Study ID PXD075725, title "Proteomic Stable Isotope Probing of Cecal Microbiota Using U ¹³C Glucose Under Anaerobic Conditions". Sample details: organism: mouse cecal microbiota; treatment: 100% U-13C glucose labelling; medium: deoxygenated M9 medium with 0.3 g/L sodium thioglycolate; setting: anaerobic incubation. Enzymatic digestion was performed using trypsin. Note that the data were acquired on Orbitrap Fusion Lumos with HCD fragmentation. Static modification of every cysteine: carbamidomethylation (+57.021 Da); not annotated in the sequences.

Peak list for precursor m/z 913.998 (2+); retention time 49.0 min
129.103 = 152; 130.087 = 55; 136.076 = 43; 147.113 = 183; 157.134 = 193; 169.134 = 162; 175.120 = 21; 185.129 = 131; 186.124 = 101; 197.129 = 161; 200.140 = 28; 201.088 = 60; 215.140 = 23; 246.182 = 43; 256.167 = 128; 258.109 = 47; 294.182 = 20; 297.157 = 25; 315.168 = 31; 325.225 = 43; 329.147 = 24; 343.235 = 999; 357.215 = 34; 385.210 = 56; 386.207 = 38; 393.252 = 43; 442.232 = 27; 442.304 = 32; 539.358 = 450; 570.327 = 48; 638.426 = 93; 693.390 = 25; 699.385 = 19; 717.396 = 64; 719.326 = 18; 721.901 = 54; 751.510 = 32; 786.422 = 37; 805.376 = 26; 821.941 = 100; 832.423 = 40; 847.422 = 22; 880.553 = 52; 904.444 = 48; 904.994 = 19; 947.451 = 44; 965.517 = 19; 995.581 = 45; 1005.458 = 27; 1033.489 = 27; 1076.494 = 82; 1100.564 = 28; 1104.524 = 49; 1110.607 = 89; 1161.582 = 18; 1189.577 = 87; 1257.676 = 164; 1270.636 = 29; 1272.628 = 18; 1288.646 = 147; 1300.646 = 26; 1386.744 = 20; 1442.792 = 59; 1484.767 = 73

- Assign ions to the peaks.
  147.113 -> y1 +K, 246.182 -> y2 +V, 343.235 -> y3 +P, 442.304 -> y4 +V, 539.358 -> y5 +P, 638.426 -> y6 +V, 751.510 -> y7 +I, 880.553 -> y8 +E, 995.581 -> y9 +D, 1110.607 -> y10 +D, 1257.676 -> y11 +F, 693.390 -> y12^2+ +K, 1442.792 -> y13 +G, 721.901 -> y13^2+, 786.422 -> y14^2+ +E, 821.941 -> y15^2+ +A, 185.129 -> b2 +AI, 256.167 -> b3 +A, 385.210 -> b4 +E, 442.232 -> b5 +G, 570.327 -> b6 +K, 717.396 -> b7 +F, 832.423 -> b8 +D, 947.451 -> b9 +D, 1076.494 -> b10 +E, 1189.577 -> b11 +I, 1288.646 -> b12 +V, 1484.767 -> b14 +PV, 129.103 -> y1-H2O, 130.087 -> y1-NH3, 325.225 -> y3-H2O, 699.385 -> b7-H2O, 1270.636 -> b12-H2O, 157.134 -> a2, 357.215 -> a4, 1161.582 -> a11, 904.994 -> precursor-H2O^2+, 169.134 -> int VP-CO, 186.124 -> int GK, 197.129 -> int VP, 201.088 -> int AE, 258.109 -> int AEG, 294.182 -> int PVP, 297.157 -> int EGK-H2O, 315.168 -> int EGK, 386.207 -> int AEGK, 393.252 -> int VPVP

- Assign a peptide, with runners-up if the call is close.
  AIAEGKFDDEIVPVPVK
Confidence: confident